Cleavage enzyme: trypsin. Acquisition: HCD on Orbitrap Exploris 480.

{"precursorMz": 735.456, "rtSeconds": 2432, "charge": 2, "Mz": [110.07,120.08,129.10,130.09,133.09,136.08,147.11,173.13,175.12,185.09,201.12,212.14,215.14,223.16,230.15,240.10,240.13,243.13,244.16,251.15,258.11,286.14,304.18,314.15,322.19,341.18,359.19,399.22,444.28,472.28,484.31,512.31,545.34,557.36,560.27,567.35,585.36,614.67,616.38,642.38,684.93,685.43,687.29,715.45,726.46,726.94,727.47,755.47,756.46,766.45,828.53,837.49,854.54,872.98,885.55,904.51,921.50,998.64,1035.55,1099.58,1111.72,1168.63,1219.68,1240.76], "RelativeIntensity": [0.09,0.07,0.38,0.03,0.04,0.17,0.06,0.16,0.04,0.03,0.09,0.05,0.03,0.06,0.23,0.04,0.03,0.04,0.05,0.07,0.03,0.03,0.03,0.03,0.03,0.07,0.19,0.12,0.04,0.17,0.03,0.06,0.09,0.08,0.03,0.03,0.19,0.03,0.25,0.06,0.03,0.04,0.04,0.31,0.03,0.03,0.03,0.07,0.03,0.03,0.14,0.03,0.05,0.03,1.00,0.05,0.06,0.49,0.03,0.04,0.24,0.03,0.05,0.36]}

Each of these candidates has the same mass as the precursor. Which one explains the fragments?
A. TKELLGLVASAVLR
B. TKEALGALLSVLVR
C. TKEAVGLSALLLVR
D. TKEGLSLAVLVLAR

TKELLGLVASAVLR, labeled A. Ion matches (b and y): 17 for A, 6 for B, 6 for C and 6 for D.

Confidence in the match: 99%
Fragment assignments:
* 175.12 = y1
* 212.14 = b2-18
* 215.14 = int(EL-28)
* 230.15 = b2
* 243.13 = int(EL)
* 341.18 = b3-18
* 359.19 = b3
* 444.28 = a4
* 472.28 = b4
* 484.31 = int(KELL)
* 545.34 = y5
* 557.36 = a5
* 567.35 = b5-18
* 585.36 = b5
* 616.38 = y6
* 642.38 = b6
* 684.93 = y13^2
* 685.43 = y13^2 13C
* 715.45 = y7
* 726.46 = precursor-18^2
* 726.94 = precursor-17^2
* 755.47 = b7
* 828.53 = y8
* 854.54 = b8
* 885.55 = y9
* 998.64 = y10
* 1111.72 = y11
* 1240.76 = y12
Probable second peptide in the scan: HLALMPYVGDLLK, charge 2, m/z 735.41; its peaks: y1 147.11, b2 251.15, b3 322.19, y8 904.51, y9 1035.55, y11 1219.68